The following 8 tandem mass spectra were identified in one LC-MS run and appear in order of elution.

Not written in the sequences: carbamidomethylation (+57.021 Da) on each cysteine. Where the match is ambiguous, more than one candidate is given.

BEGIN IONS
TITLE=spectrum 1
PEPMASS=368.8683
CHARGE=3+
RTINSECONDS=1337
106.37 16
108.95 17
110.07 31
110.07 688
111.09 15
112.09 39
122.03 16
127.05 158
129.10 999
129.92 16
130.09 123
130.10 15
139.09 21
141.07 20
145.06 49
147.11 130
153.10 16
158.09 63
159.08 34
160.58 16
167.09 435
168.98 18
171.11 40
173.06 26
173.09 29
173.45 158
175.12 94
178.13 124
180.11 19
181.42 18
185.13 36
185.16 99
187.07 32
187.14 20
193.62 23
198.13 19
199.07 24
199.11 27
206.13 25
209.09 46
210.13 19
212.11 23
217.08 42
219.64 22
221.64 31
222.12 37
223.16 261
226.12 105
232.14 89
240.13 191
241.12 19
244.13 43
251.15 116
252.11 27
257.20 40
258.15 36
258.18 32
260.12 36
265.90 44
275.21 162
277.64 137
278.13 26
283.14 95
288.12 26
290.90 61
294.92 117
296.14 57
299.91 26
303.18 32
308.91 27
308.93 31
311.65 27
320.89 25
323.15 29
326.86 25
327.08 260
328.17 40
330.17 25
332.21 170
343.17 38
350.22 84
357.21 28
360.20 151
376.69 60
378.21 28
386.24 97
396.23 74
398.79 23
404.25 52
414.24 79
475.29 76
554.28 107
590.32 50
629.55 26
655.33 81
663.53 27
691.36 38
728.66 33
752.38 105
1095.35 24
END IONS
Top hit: GDKLTDAEKK (secure, 99%)
Calculated monoisotopic mass: 1103.5823 Da | Error: +0.7 ppm | Explained intensity: 29% | Protein: Outer membrane protein (HMPREF0397_1767, D5REY2)
Matched peaks: 129.10 (y1-H2O), 130.09 (y1-NH3), 145.06 (a2), 147.11 (y1), 173.06 (b2), 193.62 (y3-H2O++), 199.11 (b4-NH3++), 257.20 (y2-H2O), 258.15 (b5++), 258.18 (y2-NH3), 275.21 (y2), 283.14 (b3-H2O), 386.24 (y3-H2O), 396.23 (b4-H2O), 404.25 (y3), 414.24 (b4), 475.29 (y4), 590.32 (y5), 691.36 (y6)

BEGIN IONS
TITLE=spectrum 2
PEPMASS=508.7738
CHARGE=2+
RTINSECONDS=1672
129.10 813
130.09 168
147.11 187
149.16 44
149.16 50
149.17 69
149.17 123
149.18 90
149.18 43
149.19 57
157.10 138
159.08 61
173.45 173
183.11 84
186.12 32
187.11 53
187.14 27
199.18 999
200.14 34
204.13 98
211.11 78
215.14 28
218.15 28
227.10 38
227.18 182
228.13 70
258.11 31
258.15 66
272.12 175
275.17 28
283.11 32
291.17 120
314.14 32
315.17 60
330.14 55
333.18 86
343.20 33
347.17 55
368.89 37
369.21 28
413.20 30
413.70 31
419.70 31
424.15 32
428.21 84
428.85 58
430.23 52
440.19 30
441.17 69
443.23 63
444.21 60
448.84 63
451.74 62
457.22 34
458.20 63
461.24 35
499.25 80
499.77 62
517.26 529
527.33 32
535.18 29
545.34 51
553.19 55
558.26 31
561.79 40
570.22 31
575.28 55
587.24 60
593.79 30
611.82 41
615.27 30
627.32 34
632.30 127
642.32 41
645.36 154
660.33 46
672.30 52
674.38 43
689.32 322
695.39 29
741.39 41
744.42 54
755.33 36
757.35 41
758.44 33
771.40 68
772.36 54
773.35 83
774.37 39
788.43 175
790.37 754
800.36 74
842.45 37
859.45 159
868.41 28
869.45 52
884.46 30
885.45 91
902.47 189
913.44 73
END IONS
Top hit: IITGGNQEGK (secure, 99%)
Calculated monoisotopic mass: 1015.5298 Da | Error: +3.2 ppm | Explained intensity: 48% | Protein: Cysteine desulfurase (nifS, D5RE20)
Matched peaks: 129.10 (y1-H2O), 130.09 (y1-NH3), 147.11 (y1), 186.12 (y2-H2O), 187.11 (y2-NH3), 199.18 (a2), 204.13 (y2), 227.18 (b2), 315.17 (y3-H2O), 330.14 (int(TGGN)), 333.18 (y3), 443.23 (y4-H2O), 444.21 (y4-NH3), 461.24 (y4), 499.77 (parent-H2O++), 558.26 (y5-NH3), 575.28 (y5), 615.27 (y6-NH3), 632.30 (y6), 672.30 (y7-NH3), 689.32 (y7), 772.36 (y8-H2O), 773.35 (y8-NH3), 790.37 (y8), 885.45 (y9-H2O)
Likely interfering peptide: GVDVKPESGK, charge 2, m/z 508.27; its peaks: 157.10 (b2), 272.12 (b3), 291.17 (y3), 517.26 (y5), 645.36 (y6), 744.42 (y7), 859.45 (y8)

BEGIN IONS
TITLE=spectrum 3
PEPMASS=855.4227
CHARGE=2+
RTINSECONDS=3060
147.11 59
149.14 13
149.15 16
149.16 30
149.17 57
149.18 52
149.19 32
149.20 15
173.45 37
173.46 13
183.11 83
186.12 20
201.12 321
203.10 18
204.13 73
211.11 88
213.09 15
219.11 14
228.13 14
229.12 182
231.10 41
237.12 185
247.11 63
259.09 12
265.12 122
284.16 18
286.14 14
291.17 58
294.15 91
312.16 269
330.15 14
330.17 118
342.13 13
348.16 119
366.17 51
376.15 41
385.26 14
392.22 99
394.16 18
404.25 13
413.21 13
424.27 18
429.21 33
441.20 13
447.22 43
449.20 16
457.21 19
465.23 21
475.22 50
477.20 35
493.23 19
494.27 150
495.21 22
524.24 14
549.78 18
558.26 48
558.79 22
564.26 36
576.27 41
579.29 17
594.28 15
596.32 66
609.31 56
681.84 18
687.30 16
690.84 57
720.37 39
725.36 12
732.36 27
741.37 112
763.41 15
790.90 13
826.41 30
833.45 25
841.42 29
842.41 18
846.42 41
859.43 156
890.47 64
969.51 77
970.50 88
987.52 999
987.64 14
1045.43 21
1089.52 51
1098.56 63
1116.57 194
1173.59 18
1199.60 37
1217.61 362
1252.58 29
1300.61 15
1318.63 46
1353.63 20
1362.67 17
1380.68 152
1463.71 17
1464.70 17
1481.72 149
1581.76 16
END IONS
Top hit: EVTYTEPGLRGDTSGK (secure, 99%)
Calculated monoisotopic mass: 1708.8268 Da | Error: +2.4 ppm | Explained intensity: 80% | Protein: Elongation factor P (efp, Q8R5X5)
Matched peaks: 147.11 (y1), 186.12 (y2-H2O), 201.12 (a2), 203.10 (int(TE-CO)), 204.13 (y2), 211.11 (b2-H2O), 213.09 (int(TE-H2O)), 229.12 (b2), 231.10 (int(TE)), 237.12 (int(TY-CO)), 247.11 (int(TY-H2O)), 265.12 (int(TY)), 291.17 (y3), 312.16 (b3-H2O), 330.17 (b3), 348.16 (int(TYT-H2O)), 366.17 (int(TYT)), 376.15 (int(YTE-H2O)), 392.22 (y4), 394.16 (int(YTE)), 424.27 (int(PGLR)), 465.23 (a4), 475.22 (b4-H2O), 493.23 (b4), 494.27 (y10++), 495.21 (int(TYTE)), 549.78 (y11-H2O++), 558.79 (y11++), 564.26 (y6), 576.27 (b5-H2O), 594.28 (b5), 596.32 (int(PGLRGD)), 609.31 (y12++), 681.84 (y13-H2O++), 690.84 (y13++), 720.37 (y7), 732.36 (y14-H2O++), 741.37 (y14++), 790.90 (y15++), 833.45 (y8), 846.42 (parent-H2O++), 890.47 (y9), 969.51 (y10-H2O), 970.50 (y10-NH3), 987.52 (y10), 1098.56 (y11-H2O), 1116.57 (y11), 1199.60 (y12-H2O), 1217.61 (y12), 1300.61 (b12-H2O), 1318.63 (b12), 1362.67 (y13-H2O), 1380.68 (y13), 1463.71 (y14-H2O), 1464.70 (y14-NH3), 1481.72 (y14)

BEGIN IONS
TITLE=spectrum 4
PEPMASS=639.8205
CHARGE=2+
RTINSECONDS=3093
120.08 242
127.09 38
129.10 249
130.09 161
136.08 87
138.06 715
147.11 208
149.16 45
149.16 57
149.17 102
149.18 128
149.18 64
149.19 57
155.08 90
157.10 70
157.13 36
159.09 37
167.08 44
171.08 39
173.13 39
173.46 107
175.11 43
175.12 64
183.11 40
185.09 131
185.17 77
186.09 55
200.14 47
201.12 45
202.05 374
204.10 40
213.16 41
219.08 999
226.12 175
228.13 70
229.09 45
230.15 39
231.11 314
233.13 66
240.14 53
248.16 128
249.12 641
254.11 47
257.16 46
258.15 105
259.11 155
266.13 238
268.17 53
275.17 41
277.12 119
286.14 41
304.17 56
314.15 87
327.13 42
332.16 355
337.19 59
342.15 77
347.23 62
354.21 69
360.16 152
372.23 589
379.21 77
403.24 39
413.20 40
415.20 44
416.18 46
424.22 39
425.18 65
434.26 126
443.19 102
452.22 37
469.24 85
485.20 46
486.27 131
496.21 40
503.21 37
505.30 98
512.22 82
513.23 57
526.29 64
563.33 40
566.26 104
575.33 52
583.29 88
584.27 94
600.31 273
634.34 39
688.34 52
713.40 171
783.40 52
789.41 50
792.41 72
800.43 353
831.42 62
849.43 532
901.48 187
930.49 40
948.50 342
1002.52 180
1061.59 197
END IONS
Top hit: EFTTSINNPQK (secure, 99%)
Calculated monoisotopic mass: 1277.6252 Da | Error: +1.0 ppm | Explained intensity: 34% | Protein: Divergent AAA domain protein (HMPREF0397_0771, D5RC36)
Matched peaks: 120.08 (imm. F), 129.10 (y1-H2O), 130.09 (y1-NH3), 147.11 (y1), 249.12 (a2), 257.16 (y2-H2O), 258.15 (y2-NH3), 259.11 (b2-H2O), 275.17 (y2), 277.12 (b2), 354.21 (y3-H2O), 360.16 (b3-H2O), 372.23 (y3), 469.24 (y4-NH3), 486.27 (y4), 583.29 (y5-NH3), 600.31 (y5), 713.40 (y6), 783.40 (y7-NH3), 800.43 (y7), 901.48 (y8), 1002.52 (y9)
Likely interfering peptide: AM(ox)IVGGTEASVTK, charge 2, m/z 640.33; its peaks: 219.08 (b2), 248.16 (y2), 332.16 (b3), 347.23 (y3), 434.26 (y4), 505.30 (y5), 634.34 (y6), 792.41 (y8), 849.43 (y9), 948.50 (y10), 1061.59 (y11)

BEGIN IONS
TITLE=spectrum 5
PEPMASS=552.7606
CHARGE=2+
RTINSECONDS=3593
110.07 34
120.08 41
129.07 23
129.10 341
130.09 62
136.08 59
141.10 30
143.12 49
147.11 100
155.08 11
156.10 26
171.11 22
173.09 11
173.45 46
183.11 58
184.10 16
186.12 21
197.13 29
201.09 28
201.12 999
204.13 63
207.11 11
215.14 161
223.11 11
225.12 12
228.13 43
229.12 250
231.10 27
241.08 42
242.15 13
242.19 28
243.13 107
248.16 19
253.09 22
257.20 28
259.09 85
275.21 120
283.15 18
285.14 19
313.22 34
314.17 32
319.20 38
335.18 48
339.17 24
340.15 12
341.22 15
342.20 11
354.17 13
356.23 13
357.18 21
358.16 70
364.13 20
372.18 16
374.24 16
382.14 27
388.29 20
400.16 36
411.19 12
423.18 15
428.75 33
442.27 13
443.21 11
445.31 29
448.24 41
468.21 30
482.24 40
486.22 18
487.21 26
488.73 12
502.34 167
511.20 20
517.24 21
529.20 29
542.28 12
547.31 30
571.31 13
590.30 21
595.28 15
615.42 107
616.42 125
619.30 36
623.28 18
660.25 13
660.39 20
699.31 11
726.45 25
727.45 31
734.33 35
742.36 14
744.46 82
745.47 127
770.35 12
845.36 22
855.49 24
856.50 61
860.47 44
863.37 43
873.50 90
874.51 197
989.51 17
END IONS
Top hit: AGLEDHFMGK (probable, 90%)
Calculated monoisotopic mass: 1103.5070 Da | Error: -0.3 ppm | Explained intensity: 20% | Protein: Ethanolamine ammonia-lyase large subunit (eutB, D5RF38)
Matched peaks: 110.07 (imm. H), 120.08 (imm. F), 129.07 (b2), 129.10 (y1-H2O), 130.09 (y1-NH3), 147.11 (y1), 186.12 (y2-H2O), 204.13 (y2), 242.15 (b3), 335.18 (y3), 423.18 (y7-H2O++), 468.21 (b5-H2O), 482.24 (y4), 486.22 (b5), 488.73 (y8++), 517.24 (y9++), 595.28 (a6), 619.30 (y5), 623.28 (b6), 734.33 (y6), 742.36 (a7), 770.35 (b7), 845.36 (y7-H2O), 863.37 (y7)
Likely interfering peptide: DLEEIGGLKK, charge 2, m/z 551.31; its peaks: 229.12 (b2), 275.21 (y2), 358.16 (b3), 388.29 (y3), 445.31 (y4), 487.21 (b4), 502.34 (y5), 615.42 (y6), 744.46 (y7), 873.50 (y8)

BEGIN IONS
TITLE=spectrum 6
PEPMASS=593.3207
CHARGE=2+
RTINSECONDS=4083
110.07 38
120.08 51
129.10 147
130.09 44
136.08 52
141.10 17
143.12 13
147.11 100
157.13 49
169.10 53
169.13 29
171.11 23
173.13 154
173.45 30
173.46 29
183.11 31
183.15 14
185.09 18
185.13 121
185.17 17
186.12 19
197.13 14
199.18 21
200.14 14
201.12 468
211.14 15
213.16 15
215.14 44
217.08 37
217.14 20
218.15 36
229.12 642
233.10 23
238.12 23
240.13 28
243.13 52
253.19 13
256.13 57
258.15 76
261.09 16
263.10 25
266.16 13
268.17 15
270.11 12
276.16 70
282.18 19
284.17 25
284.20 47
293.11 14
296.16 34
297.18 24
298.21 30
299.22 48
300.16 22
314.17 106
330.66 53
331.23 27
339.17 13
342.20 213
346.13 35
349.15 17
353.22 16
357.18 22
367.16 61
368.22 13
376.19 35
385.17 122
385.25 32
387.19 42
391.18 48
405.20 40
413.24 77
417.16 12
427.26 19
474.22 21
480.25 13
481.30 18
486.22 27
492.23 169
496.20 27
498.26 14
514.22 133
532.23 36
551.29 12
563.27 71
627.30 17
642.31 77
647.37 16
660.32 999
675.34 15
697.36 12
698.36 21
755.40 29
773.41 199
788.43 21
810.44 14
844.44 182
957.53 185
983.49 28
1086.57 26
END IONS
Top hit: VELALPASEEK (secure, 99%)
Calculated monoisotopic mass: 1184.6289 Da | Error: -1.7 ppm | Explained intensity: 77% | Protein: Uncharacterized protein (HMPREF0397_0003, D5R9W8)
Matched peaks: 129.10 (y1-H2O), 130.09 (y1-NH3), 141.10 (int(PA-CO)), 147.11 (y1), 157.13 (int(LA-CO)), 169.10 (int(PA)), 183.15 (int(LP-CO)), 185.13 (int(LA)), 201.12 (a2), 211.14 (int(LP)), 215.14 (int(EL-CO)), 217.08 (int(SE)), 229.12 (b2), 238.12 (int(PAS-H2O)), 243.13 (int(EL)), 256.13 (int(PAS)), 258.15 (y2-H2O), 276.16 (y2), 282.18 (int(ALP)), 296.16 (int(ELA-H2O)), 298.21 (int(LAL)), 314.17 (int(ELA)), 330.66 (y6++), 342.20 (b3), 346.13 (int(SEE)), 353.22 (int(ALPA)), 385.17 (int(PASE)), 385.25 (a4), 387.19 (y3-H2O), 405.20 (y3), 413.24 (b4), 417.16 (int(ASEE)), 427.26 (int(ELAL)), 474.22 (y4-H2O), 492.23 (y4), 514.22 (int(PASEE)), 563.27 (y5), 642.31 (y6-H2O), 660.32 (y6), 755.40 (y7-H2O), 773.41 (y7), 844.44 (y8), 957.53 (y9), 1086.57 (y10)

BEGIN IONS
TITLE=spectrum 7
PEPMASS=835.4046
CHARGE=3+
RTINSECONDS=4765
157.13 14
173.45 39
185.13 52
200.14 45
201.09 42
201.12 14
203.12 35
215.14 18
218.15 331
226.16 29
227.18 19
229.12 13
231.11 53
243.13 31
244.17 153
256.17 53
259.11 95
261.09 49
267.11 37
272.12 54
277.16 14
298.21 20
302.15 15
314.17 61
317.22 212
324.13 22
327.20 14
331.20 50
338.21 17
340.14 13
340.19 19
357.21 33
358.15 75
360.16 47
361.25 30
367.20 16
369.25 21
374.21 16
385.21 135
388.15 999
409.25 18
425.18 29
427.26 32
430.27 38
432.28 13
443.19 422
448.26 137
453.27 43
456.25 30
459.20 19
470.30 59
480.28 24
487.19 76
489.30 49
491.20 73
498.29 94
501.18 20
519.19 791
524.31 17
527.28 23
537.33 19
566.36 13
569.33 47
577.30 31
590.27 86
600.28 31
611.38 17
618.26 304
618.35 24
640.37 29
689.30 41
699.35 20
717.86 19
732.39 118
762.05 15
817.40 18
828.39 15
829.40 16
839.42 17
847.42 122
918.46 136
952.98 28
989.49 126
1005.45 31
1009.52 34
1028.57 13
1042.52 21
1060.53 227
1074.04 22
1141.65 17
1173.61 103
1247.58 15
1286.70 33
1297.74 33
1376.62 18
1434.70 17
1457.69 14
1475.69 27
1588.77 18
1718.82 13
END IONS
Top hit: YGHEIVEIEPERVNYMDVSPK (probable, 90%)
Calculated monoisotopic mass: 2503.2053 Da | Error: -5.3 ppm | Explained intensity: 11% | Protein: DNA-directed RNA polymerase subunit beta (rpoB, Q8RHI6)
Matched peaks: 226.16 (y2-H2O), 244.17 (y2), 314.17 (y3-NH3), 331.20 (y3), 340.14 (b3-H2O), 358.15 (b3), 430.27 (y4), 459.20 (a4), 487.19 (b4), 527.28 (y5-H2O), 600.28 (b5), 699.35 (b6), 717.86 (y12++), 762.05 (y19+++), 828.39 (b7), 829.40 (parent-H2O+++), 952.98 (y16++), 1009.52 (y17++), 1074.04 (y18++), 1434.70 (y12)

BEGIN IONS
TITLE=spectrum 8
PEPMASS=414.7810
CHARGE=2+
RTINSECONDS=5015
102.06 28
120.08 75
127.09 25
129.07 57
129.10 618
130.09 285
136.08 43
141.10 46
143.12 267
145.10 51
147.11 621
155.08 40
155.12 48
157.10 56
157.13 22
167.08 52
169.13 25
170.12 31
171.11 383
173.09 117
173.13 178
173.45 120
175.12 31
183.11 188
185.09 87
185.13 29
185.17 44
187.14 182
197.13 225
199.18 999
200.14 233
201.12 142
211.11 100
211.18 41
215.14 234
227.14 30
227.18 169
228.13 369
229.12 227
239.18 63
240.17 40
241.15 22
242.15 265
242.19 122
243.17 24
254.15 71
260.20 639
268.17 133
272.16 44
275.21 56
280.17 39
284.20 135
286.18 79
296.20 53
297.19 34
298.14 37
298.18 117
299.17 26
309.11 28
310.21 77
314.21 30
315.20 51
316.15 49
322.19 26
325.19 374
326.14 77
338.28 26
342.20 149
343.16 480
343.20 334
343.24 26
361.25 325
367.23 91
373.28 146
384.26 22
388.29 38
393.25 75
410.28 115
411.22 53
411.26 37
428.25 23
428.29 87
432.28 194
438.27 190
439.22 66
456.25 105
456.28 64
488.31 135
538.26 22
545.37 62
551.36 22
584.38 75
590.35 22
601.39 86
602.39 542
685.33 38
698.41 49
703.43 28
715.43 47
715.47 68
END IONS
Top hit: LLGLATLK (secure, 99%)
Calculated monoisotopic mass: 827.5480 Da | Error: -0.7 ppm | Explained intensity: 44% | Protein: MORN repeat protein (HMPREF0397_1486, D5RE51)
Matched peaks: 129.10 (y1-H2O), 130.09 (y1-NH3), 147.11 (y1), 199.18 (a2), 227.18 (b2), 242.15 (int(GLA)), 242.19 (y2-H2O), 243.17 (y2-NH3), 260.20 (y2), 268.17 (int(LAT-H2O)), 284.20 (b3), 286.18 (int(LAT)), 343.20 (int(GLAT)), 343.24 (y3-H2O), 361.25 (y3), 432.28 (y4), 545.37 (y5), 551.36 (b6-H2O), 584.38 (y6-H2O), 602.39 (y6), 715.47 (y7)

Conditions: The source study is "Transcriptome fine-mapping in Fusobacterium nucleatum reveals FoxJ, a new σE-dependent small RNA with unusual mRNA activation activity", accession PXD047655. The sample was sourced from Fusobacterium nucleatum subsp. nucleatum ATCC 23726. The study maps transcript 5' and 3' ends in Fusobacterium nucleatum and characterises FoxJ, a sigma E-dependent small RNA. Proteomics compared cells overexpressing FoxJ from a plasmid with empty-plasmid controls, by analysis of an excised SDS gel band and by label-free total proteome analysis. Recorded for this sample: strain: ATCC 23726; material: cells; genome: NZ_CP028109.1. The protease here was trypsin. Measured on Orbitrap Fusion (HCD).